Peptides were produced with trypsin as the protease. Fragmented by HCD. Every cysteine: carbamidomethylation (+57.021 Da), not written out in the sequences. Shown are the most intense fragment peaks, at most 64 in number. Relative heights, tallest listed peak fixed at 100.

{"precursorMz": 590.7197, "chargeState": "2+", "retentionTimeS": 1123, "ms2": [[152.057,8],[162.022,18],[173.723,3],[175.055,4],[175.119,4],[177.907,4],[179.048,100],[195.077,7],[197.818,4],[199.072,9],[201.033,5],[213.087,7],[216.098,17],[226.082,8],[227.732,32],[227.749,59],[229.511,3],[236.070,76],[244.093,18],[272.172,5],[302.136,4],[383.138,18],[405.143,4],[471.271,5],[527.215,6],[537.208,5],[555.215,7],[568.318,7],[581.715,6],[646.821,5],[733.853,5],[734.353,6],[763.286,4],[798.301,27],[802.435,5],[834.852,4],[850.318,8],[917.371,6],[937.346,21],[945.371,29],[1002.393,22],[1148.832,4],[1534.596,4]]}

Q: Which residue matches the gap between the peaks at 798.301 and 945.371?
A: It works out to 147.070, which fits phenylalanine (F) (residue mass 147.068).

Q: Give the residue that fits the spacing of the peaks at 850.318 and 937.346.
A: The residue matching the gap of 87.028 is serine (S), residue mass 87.032.

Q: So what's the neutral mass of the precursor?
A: 1179.425 Da, where the mass equals 2 times (m/z − 1.00728).

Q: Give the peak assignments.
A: 179.048 [y1]; 236.070 [y2]; 383.138 [y3]; 763.286 [y7]; 850.318 [y8]; 937.346 [y9]; 244.093 [b2]; 555.215 [b5]; 798.301 [b8]; 945.371 [b9]; 1002.393 [b10]; 226.082 [b2-H2O]; 537.208 [b5-H2O]; 216.098 [a2]; 917.371 [a9]; 581.715 [p-H2O++]

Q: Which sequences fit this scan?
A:
1. NESSHGGEFGC - 0.99

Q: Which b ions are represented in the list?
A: b2, b5, b8, b9 and b10.

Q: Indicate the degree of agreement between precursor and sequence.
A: The error is -0.2 ppm relative to the theoretical m/z of 590.7198.